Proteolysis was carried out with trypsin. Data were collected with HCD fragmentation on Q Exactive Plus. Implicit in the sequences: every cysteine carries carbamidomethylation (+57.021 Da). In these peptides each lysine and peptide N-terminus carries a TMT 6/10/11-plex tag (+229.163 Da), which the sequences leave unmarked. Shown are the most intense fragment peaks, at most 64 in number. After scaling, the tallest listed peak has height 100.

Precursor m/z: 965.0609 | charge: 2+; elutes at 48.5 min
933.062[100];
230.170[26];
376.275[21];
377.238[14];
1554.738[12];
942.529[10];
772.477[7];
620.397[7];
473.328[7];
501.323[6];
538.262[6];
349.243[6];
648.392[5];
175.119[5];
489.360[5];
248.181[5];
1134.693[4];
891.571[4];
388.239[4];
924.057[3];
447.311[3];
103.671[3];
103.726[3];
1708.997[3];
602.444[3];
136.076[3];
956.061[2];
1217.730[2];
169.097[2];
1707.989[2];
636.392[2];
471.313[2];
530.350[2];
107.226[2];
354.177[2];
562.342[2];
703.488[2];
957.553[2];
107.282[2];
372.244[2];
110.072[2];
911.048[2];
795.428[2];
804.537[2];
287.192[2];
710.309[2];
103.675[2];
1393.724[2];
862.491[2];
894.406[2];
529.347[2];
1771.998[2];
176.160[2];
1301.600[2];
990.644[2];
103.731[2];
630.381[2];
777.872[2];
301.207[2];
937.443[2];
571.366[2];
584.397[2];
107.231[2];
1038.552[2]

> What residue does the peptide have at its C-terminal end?
K = lysine.

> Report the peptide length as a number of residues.
Length: 14 residues.

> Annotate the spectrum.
[(376.275, "y1"), (489.360, "y2"), (602.444, "y3"), (703.488, "y4"), (804.537, "y5"), (891.571, "y6"), (990.644, "y7"), (1134.693, "y9"), (287.192, "b1"), (388.239, "b2"), (501.323, "b3"), (648.392, "b4"), (795.428, "b5"), (1038.552, "b8"), (1217.730, "y10-64"), (630.381, "b4-18"), (473.328, "a3"), (620.397, "a4"), (933.062, "prec-64^2+"), (956.061, "prec-18^2+"), (230.170, "cleaved tag")]

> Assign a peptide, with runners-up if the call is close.
1. GTLFM[+15.9949]GSVSTTLLK - 99%